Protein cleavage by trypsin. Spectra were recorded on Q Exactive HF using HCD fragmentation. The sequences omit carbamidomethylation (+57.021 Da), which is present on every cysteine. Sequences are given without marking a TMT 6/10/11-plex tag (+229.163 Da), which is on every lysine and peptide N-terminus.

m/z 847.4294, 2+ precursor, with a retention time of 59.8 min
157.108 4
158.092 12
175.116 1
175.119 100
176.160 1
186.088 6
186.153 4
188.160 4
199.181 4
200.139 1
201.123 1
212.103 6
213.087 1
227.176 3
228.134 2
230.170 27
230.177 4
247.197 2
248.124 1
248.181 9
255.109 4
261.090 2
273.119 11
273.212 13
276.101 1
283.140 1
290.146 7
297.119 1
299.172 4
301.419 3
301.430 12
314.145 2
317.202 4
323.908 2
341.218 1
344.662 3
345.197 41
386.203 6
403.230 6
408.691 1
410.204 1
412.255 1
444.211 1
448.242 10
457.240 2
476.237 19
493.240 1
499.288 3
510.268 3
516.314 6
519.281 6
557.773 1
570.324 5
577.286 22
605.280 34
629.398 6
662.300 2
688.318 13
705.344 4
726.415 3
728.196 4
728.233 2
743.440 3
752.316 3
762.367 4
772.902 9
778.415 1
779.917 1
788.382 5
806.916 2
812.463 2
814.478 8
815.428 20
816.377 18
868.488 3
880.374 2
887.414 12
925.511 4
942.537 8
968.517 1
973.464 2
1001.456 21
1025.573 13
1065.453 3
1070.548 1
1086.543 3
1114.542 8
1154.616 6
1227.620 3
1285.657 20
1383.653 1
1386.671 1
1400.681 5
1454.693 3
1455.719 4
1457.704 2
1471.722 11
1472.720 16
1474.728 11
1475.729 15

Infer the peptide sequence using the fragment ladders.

Precursor neutral mass is 1692.844 Da (m/z 847.4294, charge state 2+).

y series, read from the C-terminus, beginning at water plus a proton (19.018):
y1 175.119: +156.101 = R
y2 290.146: +115.027 = D
y3 403.230: +113.084 = L/I
y4 516.314: +113.084 = L/I
y5 629.398: +113.084 = L/I
y6 743.440: +114.042 = N
y7 814.478: +71.038 = A
y8 942.537: +128.059 = Q
Whole peptide (MH+) minus the last y ion: 751.31 = a stretch that the mass alone does not identify

In the b series, reading runs from the N-terminus and begins at a proton (1.007):
b1 345.197: +344.190 = D with the terminal +229.16
b2 476.237: +131.040 = M
b3 605.280: +129.043 = E
b4 752.316: +147.036 = M(+15.99)
b5 880.374: +128.058 = Q
b7 1065.453: +185.079 = a gap that could be A + N, or G + Q

The match is the peptide DMEM(ox)QANLLLDR. Its calculated mass is 1692.838 Da. Note that the steps do not separate L from I.

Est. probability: 0.99
Interpreted peaks:
y1-H2O	157.11
y1-NH3	158.09
y1	175.12
AN internal	186.09
LL-CO internal	199.18
NL-CO internal	200.14
LL internal	227.18
NL internal	228.13
cleaved tag	230.17
ME internal	261.09
y2-NH3	273.12
M(ox)Q internal	276.10
y2	290.15
ANL internal	299.17
QAN internal	314.15
a1	317.20
NLL internal	341.22
b1	345.20
y3-NH3	386.20
y3	403.23
ANLL internal	412.26
a2	448.24
b2	476.24
y4-NH3	499.29
y4	516.31
a3	577.29
b3	605.28
y5	629.40
b4-CH4SO	688.32
y6-NH3	726.42
y6	743.44
b4	752.32
y7	814.48
parent-CH4SO(2+)	815.43
b5-CH4SO	816.38
b5	880.37
b6-CH4SO	887.41
y8-NH3	925.51
y8	942.54
b7-CH4SO	1001.46
y9-CH4SO	1025.57
b7	1065.45
b8-CH4SO	1114.54
y10-CH4SO	1154.62
b9-CH4SO	1227.62
y11-CH4SO	1285.66